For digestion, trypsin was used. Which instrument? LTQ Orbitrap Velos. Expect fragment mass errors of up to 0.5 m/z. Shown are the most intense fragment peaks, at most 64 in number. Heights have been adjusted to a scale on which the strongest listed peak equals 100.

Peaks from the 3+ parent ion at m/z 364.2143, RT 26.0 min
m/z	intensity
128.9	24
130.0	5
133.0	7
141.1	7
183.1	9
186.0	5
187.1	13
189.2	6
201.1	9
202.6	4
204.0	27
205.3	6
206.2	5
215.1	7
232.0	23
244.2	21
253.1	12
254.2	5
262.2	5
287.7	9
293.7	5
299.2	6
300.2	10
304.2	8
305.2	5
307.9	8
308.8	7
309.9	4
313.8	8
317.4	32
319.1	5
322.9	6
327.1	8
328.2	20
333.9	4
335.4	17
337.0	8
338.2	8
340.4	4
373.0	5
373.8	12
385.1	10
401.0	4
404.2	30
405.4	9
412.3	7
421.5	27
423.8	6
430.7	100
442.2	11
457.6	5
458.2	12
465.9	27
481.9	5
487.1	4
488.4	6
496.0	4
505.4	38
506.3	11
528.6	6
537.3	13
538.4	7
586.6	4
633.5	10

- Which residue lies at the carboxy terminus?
  It is lysine (K).

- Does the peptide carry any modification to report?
  Yes, modified as follows: carbamidomethylation on C1.

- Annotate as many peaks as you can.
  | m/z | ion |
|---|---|
| 404.2 | y4 |
| 505.4 | y5 +T |
| 253.1 | y5++ |
| 633.5 | y6 +K |
| 373.8 | y7++ +I |
| 430.7 | y8++ +I |
| 465.9 | y9++ +A |
| 232.0 | b2 +C[+57.0215]A |
| 458.2 | b4 +II |
| 187.1 | y2-NH3 |
| 300.2 | y3-NH3 |
| 335.4 | b6-H2O++ |
| 204.0 | y2 or a2 |
| 317.4 | y6++ or y3 |
| 405.4 | y4 isotope |
| 506.3 | y5 isotope |

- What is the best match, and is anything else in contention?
  C[+57.0215]AIIKTSLGK
ID confidence: near certain
Lower-ranked matches: none

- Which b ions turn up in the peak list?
  b2 and b4.

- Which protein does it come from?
  HEP21 secreted LY6/PLAUR domain containing, MHCB region (HEP21, E6N1V2), residues 49 to 58.